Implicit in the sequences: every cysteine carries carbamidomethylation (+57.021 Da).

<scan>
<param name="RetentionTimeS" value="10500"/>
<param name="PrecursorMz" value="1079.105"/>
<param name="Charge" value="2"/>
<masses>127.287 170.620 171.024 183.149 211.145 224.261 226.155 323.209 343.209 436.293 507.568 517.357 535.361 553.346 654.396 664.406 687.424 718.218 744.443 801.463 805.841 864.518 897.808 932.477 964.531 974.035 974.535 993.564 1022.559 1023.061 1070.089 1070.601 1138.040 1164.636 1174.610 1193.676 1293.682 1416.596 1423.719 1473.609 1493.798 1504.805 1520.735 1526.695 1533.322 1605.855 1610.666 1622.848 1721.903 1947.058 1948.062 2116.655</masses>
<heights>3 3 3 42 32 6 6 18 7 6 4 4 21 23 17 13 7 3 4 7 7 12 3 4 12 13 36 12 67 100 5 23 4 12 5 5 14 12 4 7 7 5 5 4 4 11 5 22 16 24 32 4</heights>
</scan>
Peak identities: [(343.209, "y3 +PAR"), (553.346, "y5 +PI"), (654.396, "y6 +T"), (801.463, "y7 +F"), (964.531, "y8 +Y"), (1164.636, "y10 +SL"), (1293.682, "y11 +E"), (1493.798, "y13 +SL"), (1622.848, "y14 +E"), (1721.903, "y15 +V"), (1947.058, "y17 +PK"), (974.035, "y17^2+"), (1022.559, "y18^2+ +P"), (211.145, "b2 +LP"), (436.293, "b4 +PK"), (535.361, "b5 +V"), (664.406, "b6 +E"), (864.518, "b8 +SL"), (993.564, "b9 +E"), (1193.676, "b11 +SL"), (517.357, "b5-H2O"), (183.149, "a2"), (1070.089, "parent-H2O^2+"), (1070.601, "parent-NH3^2+"), (226.155, "internal-PK"), (323.209, "internal-PPK"), (1023.061, "y18^2+ 13C"), (1948.062, "y17 13C")]
Likeliest peptide: LPPKVESLESLYFTPIPAR
P(correct): 99%
Organism: Homo sapiens | Measured neutral mass: 2156.195 Da

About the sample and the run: The sample material stems from Homo sapiens. The sample: material: cells; strain: 143B.TK- and its rho0 derivative (mixed); method: SILAC labelling, Q Exactive; silac mix: rho0 cells versus parental 143B.TK- cells. Digestion of the proteins employed trypsin. The method of fragmentation was HCD.